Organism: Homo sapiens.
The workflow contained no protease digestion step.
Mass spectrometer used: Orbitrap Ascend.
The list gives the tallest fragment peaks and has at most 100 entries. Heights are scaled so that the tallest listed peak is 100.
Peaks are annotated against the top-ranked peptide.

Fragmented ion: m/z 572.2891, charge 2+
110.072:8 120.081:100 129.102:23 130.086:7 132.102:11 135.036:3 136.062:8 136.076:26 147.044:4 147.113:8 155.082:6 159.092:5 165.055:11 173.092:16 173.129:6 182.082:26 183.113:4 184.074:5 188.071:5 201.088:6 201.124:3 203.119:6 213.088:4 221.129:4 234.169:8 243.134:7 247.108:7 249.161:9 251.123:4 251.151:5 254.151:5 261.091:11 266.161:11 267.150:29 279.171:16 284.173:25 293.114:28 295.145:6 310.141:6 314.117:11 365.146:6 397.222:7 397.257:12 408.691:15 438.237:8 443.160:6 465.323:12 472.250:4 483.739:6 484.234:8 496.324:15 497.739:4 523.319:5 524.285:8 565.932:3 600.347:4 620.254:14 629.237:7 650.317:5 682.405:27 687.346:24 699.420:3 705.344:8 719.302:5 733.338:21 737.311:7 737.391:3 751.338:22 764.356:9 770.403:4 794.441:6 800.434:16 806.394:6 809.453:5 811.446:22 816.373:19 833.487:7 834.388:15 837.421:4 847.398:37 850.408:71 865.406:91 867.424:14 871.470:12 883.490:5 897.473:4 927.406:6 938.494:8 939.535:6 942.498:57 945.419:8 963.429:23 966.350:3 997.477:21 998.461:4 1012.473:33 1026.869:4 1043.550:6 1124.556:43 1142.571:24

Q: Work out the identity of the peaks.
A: y1 (132.10); y2 (279.17); b4 (438.24); b6 (650.32); b7 (764.36); b8 (865.41); b9 (1012.47); b8-18 (847.40); b9-18^2 (497.74); int PPD (310.14); Imm-F (120.08)

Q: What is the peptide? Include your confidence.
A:
* KPPDPDNTFL, firm
Probable co-eluting peptide: EAMEWVIHK (2+), giving y1 (147.11); b2 (201.09); y2 (284.17); y3 (397.26); y4 (496.32); y5 (682.41); y6 (811.45)